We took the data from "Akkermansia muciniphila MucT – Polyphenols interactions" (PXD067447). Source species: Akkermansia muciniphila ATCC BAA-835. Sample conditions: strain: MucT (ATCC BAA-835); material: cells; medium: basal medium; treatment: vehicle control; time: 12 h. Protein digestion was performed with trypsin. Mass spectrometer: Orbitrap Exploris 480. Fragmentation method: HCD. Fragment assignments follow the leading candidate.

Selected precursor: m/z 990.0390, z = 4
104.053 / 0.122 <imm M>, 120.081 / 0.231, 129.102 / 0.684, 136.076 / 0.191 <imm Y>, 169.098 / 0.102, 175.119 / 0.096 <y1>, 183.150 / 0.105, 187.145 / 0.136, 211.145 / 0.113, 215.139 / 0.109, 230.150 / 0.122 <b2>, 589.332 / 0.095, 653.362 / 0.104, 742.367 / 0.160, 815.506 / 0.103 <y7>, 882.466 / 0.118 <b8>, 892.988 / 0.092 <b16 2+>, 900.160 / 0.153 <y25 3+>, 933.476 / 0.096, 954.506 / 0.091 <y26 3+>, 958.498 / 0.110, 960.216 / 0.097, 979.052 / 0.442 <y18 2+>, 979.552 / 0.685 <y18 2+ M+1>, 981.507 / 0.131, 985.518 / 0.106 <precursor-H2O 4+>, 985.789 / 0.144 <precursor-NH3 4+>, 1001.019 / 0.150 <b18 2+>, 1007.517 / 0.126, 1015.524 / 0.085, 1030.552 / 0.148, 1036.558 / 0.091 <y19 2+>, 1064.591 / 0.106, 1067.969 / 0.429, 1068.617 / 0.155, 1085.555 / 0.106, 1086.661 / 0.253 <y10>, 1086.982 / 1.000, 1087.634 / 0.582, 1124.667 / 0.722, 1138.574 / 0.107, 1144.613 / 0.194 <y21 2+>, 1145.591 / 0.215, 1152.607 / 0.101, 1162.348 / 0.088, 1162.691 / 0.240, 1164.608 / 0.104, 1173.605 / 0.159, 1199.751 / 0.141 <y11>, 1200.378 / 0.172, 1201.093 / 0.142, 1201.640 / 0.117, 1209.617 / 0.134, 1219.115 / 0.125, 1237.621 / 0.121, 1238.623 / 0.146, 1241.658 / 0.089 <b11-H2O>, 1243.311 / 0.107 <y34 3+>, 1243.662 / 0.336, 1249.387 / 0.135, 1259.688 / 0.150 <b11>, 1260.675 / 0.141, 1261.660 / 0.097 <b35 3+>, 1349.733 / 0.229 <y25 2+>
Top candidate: KTPGSPWKITYPLSLDTDPAMMDVLLGTLQKLTAVR (confidence 90%)
Modifications: none
Chemical formula: C179H294N44O52S2
Theoretical neutral mass: 3956.1155 Da
Precursor mass error: +2.9 ppm
Matched intensity: 32%
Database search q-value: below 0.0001
From protein: DUF4340 domain-containing protein (Amuc_0006, B2UL64)
Organism: Akkermansia muciniphila
Stretches of unproven order: K1-T2, P3-K8, I9-T10, P12-L15, P19-L25, G27-L29, Q30-V35